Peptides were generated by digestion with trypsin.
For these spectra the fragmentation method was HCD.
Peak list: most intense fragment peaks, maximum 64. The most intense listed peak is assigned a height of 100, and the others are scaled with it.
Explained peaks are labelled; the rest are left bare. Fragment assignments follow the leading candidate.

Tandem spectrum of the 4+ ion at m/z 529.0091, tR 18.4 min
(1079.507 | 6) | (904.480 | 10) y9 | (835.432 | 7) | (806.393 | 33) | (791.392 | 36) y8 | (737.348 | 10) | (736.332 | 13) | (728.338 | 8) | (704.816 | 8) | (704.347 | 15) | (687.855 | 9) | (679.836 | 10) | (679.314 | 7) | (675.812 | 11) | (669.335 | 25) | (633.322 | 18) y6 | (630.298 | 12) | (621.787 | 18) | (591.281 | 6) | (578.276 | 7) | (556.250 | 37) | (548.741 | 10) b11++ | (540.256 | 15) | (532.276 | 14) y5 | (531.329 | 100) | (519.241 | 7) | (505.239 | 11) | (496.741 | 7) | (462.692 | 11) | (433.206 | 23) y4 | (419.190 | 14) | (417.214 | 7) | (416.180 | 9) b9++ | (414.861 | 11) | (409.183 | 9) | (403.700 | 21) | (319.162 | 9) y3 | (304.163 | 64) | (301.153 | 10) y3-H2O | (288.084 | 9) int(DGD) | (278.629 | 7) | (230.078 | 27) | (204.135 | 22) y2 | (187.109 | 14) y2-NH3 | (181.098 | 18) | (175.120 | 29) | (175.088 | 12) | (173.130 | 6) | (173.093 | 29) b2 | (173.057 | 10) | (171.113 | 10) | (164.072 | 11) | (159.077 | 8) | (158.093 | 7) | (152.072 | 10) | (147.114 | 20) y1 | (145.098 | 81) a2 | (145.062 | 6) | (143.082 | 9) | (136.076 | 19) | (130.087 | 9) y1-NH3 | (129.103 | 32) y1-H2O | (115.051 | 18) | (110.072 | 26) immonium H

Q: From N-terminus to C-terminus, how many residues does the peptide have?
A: The peptide has 21 residues.

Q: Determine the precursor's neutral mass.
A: A neutral mass of 2112.007 Da follows from (m/z − 1.00728) × 4.

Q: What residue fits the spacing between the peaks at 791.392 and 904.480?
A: The gap equals 113.088 and corresponds to leucine or isoleucine (L/I), which has a residue mass of 113.084.

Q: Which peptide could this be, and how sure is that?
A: TADGDEGGKHQLISATVNDGK
Confidence: near certain

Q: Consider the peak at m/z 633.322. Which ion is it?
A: Ion y6 is the peak at m/z 633.322: the last 6 residues (TVNDGK), charge 1+.

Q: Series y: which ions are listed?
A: y1, y2, y3, y4, y5, y6, y8 and y9.